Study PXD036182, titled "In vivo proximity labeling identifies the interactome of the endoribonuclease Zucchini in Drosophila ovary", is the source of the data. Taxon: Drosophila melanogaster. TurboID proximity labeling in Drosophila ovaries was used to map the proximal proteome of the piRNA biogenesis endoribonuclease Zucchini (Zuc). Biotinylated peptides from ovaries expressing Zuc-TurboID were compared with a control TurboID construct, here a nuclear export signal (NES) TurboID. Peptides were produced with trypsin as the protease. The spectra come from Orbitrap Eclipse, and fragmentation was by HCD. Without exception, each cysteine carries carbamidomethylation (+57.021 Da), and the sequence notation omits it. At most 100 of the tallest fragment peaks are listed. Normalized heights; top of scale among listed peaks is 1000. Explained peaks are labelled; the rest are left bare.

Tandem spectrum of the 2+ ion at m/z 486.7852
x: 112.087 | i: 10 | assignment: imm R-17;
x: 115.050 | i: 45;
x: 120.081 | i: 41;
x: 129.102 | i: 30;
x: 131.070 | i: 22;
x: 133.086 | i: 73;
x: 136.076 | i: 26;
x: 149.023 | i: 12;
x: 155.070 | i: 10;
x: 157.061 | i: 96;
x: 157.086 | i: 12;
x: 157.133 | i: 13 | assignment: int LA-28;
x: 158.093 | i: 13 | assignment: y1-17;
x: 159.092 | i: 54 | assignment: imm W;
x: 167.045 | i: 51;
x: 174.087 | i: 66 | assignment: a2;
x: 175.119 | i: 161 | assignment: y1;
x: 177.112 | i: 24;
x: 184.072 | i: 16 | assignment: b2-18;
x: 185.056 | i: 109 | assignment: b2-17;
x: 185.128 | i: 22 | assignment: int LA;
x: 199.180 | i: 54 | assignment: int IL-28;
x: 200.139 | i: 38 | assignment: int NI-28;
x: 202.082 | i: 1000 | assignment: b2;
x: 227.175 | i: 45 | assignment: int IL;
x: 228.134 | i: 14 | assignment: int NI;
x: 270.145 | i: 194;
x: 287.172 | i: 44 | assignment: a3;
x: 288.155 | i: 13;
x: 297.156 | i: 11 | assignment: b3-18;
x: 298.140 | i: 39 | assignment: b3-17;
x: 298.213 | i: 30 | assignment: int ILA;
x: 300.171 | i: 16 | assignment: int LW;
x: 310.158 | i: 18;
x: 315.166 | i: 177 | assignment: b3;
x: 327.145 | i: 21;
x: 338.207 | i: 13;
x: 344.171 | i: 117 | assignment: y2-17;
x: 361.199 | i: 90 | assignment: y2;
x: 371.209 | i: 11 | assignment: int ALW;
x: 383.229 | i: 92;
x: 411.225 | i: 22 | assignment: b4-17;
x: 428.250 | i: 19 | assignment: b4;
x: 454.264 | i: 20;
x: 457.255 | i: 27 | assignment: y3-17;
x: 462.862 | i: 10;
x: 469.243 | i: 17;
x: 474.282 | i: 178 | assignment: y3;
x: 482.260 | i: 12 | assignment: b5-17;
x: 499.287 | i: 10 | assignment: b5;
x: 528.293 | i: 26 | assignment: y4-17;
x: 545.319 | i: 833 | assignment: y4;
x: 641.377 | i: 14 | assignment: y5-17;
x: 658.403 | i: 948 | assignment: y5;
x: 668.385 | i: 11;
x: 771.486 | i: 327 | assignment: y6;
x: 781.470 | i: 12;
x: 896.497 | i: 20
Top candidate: SNILALWR
Estimated confidence: near certain
Calculated monoisotopic mass: 971.5553 Da | Error: +0.6 ppm | Explained intensity: 84% | Cleavages seen: 6 of 7 | From protein: Glycine--tRNA ligase (GlyRS, Q9VUK8) | Taxon: Drosophila melanogaster | Precursor neutral mass: 971.556 Da